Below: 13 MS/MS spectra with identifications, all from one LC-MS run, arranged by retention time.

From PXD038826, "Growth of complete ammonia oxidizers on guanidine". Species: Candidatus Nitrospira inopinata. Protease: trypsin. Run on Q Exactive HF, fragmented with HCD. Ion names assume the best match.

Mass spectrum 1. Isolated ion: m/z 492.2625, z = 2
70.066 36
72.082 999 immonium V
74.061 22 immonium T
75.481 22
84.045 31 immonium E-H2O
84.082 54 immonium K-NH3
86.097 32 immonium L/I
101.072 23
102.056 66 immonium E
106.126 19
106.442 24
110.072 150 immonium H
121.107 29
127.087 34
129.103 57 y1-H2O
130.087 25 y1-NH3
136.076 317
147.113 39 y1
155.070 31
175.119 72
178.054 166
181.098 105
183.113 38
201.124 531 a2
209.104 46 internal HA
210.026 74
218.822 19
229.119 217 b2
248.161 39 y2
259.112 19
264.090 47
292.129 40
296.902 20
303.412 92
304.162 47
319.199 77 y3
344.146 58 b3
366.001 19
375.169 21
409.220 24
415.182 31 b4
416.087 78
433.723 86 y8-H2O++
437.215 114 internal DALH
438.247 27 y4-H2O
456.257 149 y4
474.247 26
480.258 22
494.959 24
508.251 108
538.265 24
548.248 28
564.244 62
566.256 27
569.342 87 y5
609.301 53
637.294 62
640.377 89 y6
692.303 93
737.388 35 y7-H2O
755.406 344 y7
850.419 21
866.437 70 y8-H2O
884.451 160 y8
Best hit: VEDALHATK
Confidence: almost certain
Chemical formula: C42H70N12O15
Error: +2.1 ppm
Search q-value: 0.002
Protein match: Chaperonin GroEL (groEL, A0A0S4KTZ1)
Precursor neutral mass: 982.510 Da
Order not fixed by the main ion series: none

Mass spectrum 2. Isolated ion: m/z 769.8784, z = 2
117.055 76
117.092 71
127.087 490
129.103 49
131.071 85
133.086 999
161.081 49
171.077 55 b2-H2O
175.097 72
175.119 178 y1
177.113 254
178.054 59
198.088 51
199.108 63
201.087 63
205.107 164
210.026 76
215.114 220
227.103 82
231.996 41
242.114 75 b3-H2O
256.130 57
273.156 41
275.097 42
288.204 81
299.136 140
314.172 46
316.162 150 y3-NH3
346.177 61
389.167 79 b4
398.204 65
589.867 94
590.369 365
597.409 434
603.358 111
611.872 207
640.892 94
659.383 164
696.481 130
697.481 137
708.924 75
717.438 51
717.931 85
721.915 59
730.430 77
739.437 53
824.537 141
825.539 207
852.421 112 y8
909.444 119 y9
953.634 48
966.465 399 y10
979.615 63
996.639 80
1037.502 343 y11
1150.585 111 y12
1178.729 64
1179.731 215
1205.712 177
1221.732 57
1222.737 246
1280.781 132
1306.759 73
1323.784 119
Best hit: TSAELAGGPYTGTGTR
Confidence: highly likely
Chemical formula: C64H103N19O25
Error: +3.2 ppm
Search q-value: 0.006
Protein match: Uncharacterized protein (NITINOP_1582, A0A0S4KTC6)
Precursor neutral mass: 1537.742 Da
Order not fixed by the main ion series: T1-E4, P9-T15

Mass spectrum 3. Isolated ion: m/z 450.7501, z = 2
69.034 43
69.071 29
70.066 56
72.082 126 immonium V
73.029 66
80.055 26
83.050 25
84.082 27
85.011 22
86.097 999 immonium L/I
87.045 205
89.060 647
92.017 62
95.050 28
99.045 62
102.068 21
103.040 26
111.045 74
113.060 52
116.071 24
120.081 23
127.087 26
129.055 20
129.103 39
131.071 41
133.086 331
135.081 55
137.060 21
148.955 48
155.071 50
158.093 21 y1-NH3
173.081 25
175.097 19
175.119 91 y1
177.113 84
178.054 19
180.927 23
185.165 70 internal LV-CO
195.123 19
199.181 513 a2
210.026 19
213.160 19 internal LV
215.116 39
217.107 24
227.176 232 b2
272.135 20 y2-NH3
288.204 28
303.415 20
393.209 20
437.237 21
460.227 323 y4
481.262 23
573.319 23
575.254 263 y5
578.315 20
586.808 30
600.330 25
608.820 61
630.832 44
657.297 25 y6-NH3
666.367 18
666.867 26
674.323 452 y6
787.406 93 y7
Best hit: ILVDGNNR
Confidence: almost certain
Chemical formula: C37H65N13O13
Error: +3.5 ppm
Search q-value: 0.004
Protein match: Putative Ferredoxin-NADP(+) reductase (NITINOP_2791, A0A0S4KTH1)
Precursor neutral mass: 899.486 Da
Order not fixed by the main ion series: G5-N7

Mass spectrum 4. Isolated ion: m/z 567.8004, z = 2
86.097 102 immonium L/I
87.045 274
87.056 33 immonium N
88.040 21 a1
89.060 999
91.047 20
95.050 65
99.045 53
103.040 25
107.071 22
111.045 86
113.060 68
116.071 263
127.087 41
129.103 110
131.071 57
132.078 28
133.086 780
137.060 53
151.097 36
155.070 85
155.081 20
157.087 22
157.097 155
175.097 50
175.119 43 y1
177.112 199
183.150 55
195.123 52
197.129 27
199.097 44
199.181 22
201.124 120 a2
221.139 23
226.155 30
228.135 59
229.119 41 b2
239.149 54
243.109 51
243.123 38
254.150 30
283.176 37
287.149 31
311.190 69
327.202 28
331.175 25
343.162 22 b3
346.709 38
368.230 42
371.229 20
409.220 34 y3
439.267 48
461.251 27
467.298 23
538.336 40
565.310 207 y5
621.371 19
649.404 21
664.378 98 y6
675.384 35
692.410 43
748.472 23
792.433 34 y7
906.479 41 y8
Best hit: DLNQVGVYAR
Confidence: highly likely
Chemical formula: C49H79N15O16
Error: +2.9 ppm
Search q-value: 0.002
Protein match: 4-hydroxy-tetrahydrodipicolinate reductase (dapB, A0A0S4KP47)
Precursor neutral mass: 1133.586 Da
Order not fixed by the main ion series: D1-L2, G6-V7, Y8-A9

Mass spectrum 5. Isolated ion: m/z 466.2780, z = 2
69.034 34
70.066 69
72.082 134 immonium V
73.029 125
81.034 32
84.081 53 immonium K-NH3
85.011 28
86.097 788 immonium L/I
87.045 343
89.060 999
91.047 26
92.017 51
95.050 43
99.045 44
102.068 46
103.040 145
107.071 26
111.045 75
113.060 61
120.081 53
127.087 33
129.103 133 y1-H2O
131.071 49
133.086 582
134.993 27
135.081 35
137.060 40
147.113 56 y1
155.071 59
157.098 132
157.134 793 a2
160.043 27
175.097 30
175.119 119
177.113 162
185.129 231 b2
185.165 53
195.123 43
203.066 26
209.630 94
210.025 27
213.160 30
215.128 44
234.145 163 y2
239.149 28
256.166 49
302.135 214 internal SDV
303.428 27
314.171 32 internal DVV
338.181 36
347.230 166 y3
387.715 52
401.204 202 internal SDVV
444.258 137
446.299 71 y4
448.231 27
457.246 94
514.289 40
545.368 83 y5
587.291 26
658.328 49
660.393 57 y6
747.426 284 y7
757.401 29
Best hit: ALSDVVISK
Confidence: almost certain
Chemical formula: C41H74N10O14
Error: +3.1 ppm
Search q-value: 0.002
Protein match: Putative Regulator protein, AsnC family (NITINOP_2106, A0A0S4KX35)
Precursor neutral mass: 930.541 Da
Order not fixed by the main ion series: A1-L2

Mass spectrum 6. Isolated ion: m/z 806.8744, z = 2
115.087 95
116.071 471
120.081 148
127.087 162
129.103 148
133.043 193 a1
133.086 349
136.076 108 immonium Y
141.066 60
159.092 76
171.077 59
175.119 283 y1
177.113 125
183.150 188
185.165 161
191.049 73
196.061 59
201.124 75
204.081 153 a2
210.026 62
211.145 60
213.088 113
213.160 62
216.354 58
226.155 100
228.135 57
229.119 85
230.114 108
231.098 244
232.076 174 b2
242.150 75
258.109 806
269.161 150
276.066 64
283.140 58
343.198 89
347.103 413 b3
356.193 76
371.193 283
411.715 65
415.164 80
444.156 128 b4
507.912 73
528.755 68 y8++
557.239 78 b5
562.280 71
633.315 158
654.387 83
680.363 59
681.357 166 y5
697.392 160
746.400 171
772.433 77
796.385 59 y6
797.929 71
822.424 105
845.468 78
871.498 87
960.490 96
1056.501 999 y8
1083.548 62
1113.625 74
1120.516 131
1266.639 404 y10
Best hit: C(+57.02)ADPIPYDIEYTR
Confidence: almost certain
Chemical formula: C71H105N17O24S
Error: +6.4 ppm
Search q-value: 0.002
Protein match: Pyrophosphate--fructose 6-phosphate 1-phosphotransferase (pfkA, A0A0S4KQS3)
Precursor neutral mass: 1611.734 Da
Order not fixed by the main ion series: C1-A2, P6-Y7, I9-T12

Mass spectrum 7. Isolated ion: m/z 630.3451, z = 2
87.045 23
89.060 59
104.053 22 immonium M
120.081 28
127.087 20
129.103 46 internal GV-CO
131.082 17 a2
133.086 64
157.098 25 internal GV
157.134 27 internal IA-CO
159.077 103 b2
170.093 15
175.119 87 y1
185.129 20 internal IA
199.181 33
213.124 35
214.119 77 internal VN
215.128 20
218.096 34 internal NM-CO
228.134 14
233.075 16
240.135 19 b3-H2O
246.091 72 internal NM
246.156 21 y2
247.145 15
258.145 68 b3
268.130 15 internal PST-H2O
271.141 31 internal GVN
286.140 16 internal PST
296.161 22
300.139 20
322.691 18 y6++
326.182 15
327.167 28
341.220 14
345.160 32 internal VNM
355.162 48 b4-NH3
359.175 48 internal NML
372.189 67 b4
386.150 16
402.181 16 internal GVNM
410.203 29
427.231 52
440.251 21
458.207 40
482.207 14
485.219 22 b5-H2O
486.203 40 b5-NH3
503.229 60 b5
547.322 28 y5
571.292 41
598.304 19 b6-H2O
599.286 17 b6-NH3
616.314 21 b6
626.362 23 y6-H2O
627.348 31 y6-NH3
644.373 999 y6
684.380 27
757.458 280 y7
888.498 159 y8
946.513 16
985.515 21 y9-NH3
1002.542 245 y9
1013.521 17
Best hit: TGVNMLPSTIAR
Confidence: almost certain
Chemical formula: C53H94N16O17S
Error: +4.2 ppm
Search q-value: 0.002
Protein match: 4-hydroxy-tetrahydrodipicolinate synthase (dapA, A0A0S4KSB5)
Precursor neutral mass: 1258.676 Da
Order not fixed by the main ion series: T1-G2, S8-I10

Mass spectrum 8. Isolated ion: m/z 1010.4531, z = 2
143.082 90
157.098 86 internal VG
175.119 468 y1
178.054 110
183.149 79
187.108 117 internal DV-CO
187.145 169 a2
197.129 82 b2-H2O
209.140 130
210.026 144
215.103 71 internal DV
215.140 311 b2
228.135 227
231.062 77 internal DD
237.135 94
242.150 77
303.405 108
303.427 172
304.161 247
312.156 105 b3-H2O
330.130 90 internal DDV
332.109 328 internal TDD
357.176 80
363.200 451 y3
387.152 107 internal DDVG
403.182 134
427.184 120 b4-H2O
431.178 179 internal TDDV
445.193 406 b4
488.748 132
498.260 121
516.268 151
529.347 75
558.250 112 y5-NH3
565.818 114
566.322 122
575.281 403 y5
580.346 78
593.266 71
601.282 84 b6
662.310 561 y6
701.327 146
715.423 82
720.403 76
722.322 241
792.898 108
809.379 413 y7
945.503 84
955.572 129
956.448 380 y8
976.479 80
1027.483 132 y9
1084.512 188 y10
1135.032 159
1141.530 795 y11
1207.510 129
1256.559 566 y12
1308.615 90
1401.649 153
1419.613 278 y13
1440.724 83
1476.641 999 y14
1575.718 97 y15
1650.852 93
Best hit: LTDDVGYDGGAFFSPDSTR
Confidence: almost certain
Chemical formula: C88H126N22O33
Error: +2.9 ppm
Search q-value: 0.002
Protein match: TolB protein (NITINOP_1163, A0A0S4KSI6)
Precursor neutral mass: 2018.892 Da
Order not fixed by the main ion series: L1-T2, P15-D16, S17-T18

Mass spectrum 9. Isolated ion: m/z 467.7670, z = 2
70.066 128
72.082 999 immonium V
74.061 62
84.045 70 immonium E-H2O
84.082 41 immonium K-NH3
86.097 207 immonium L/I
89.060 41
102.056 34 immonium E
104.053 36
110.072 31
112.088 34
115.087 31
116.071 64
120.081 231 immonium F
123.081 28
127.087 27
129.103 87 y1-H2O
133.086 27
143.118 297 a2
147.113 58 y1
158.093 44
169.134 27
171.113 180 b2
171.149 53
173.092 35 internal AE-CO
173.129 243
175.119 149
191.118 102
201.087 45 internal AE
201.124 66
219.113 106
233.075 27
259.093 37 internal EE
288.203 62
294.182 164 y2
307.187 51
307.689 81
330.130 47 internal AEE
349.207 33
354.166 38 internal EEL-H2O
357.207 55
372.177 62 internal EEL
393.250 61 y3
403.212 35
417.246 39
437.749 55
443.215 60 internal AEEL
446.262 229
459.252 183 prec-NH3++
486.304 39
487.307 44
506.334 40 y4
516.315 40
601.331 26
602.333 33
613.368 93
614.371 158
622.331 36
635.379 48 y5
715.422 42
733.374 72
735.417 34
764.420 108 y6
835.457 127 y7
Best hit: VAEELVFK
Confidence: almost certain
Chemical formula: C44H71N9O13
Error: +2.5 ppm
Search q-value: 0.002
Protein match: ATP-dependent zinc metalloprotease FtsH (ftsH, A0A0S4KSK5)
Precursor neutral mass: 933.519 Da
Order not fixed by the main ion series: none

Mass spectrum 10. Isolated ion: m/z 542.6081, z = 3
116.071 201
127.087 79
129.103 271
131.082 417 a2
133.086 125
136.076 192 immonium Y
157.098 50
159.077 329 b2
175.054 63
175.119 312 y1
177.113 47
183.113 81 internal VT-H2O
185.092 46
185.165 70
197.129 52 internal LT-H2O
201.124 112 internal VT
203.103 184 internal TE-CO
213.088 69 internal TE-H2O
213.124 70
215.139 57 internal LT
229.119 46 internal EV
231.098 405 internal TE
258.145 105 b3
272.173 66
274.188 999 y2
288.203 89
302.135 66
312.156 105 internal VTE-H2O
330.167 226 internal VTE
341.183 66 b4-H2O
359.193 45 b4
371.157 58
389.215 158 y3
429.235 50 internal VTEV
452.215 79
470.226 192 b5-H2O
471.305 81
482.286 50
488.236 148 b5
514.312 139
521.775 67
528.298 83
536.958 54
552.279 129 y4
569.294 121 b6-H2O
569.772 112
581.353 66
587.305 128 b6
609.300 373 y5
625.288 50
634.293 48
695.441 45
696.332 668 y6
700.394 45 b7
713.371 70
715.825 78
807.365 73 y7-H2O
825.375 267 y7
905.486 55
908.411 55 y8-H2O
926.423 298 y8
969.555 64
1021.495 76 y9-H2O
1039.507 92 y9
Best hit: SAVTEVLTESGYDVR
Confidence: almost certain
Chemical formula: C69H112N18O27
Error: +4.9 ppm
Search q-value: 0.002
Protein match: Uncharacterized protein (NITINOP_3201, A0A0S4KXT7)
Precursor neutral mass: 1624.802 Da
Order not fixed by the main ion series: S1-A2

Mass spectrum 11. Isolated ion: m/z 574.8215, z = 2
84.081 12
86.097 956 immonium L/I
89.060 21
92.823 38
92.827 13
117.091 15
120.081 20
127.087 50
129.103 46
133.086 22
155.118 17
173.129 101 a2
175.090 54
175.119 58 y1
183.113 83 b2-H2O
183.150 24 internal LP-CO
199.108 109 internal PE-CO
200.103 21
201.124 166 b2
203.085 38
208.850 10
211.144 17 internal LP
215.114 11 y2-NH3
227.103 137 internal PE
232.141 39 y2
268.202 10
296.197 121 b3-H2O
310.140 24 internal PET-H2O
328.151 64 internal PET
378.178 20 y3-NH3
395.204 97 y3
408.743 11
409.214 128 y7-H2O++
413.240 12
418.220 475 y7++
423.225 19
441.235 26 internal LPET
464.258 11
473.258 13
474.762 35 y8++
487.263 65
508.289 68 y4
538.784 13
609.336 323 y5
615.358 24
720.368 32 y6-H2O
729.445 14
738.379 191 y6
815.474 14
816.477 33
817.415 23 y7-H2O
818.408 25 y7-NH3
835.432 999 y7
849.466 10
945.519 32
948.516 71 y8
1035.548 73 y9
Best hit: LSLPETIYGR
Confidence: almost certain
Chemical formula: C52H85N13O16
Error: +4.1 ppm
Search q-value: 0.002
Protein match: Uncharacterized protein (NITINOP_2473, A0A0S4KTS7)
Precursor neutral mass: 1147.628 Da
Order not fixed by the main ion series: none

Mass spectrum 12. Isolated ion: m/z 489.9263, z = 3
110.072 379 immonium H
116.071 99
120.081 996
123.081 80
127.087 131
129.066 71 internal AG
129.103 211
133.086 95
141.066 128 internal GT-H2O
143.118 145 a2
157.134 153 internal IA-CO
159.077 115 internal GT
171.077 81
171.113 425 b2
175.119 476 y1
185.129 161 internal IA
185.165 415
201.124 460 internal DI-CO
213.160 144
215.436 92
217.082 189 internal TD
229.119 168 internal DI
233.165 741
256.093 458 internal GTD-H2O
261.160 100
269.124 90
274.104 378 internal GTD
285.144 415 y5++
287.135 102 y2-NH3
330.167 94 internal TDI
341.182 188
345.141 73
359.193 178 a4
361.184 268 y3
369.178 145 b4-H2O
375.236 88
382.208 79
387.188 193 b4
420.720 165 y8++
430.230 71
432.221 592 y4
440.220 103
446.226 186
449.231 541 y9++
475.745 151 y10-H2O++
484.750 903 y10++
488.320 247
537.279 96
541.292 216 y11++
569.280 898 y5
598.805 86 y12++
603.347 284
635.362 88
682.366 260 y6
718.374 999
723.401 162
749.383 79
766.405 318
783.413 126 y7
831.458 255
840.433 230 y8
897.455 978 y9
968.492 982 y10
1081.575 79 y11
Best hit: IGTDIAGGTIHAGER
Confidence: almost certain
Chemical formula: C61H102N20O22
Error: +6.3 ppm
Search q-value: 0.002
Protein match: Putative Orotate phosphoribosyltransferase (Modular protein) (NITINOP_0950, A0A0S4KPK5)
Precursor neutral mass: 1466.757 Da
Order not fixed by the main ion series: I1-G2, G13-E14

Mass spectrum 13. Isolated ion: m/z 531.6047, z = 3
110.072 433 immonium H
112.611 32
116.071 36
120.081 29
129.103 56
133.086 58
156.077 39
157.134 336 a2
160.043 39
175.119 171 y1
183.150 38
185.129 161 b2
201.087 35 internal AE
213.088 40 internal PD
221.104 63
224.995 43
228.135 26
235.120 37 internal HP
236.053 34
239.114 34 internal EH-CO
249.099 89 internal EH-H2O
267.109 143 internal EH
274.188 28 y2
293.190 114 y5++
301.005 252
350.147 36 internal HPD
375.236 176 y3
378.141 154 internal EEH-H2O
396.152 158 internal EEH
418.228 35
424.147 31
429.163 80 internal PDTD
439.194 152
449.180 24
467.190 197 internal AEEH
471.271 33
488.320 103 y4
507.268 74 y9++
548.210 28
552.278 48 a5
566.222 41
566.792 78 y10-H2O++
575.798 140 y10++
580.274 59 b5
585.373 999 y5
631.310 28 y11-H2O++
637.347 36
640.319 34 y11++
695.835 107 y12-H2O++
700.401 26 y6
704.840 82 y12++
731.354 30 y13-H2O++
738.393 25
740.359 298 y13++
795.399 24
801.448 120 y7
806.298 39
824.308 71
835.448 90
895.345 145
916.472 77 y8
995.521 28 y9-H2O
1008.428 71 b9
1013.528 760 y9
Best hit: LAEEHPDTDPLTVR
Confidence: almost certain
Chemical formula: C68H109N19O25
Error: +5.1 ppm
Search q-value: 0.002
Protein match: Fe-S assembly protein IscX (yfhJ, A0A0S4KM43)
Precursor neutral mass: 1591.792 Da
Order not fixed by the main ion series: none